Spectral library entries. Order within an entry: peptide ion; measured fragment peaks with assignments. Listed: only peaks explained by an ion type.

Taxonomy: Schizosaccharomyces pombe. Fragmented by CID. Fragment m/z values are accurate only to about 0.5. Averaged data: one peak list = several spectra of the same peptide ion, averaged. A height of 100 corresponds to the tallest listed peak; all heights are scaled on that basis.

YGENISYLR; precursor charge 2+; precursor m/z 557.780
175.2	3	y1
221.2	5	b2
288.3	7	y2
350.2	4	b3
447.2	9	b4-NH3
451.3	16	y3
464.2	6	b4
538.3	100	y4
539.4	21	y4 13C
549.1	62	prec-H2O^2
577.2	17	b5
578.3	4	b5 13C
647.3	3	b6-NH3
651.4	15	y5
652.3	4	y5 13C
765.4	26	y6
766.5	9	y6 13C
894.5	11	y7
895.5	4	y7 13C
923.4	3	b8-NH3
951.6	7	y8
952.6	2	y8 13C
Assignment confidence: high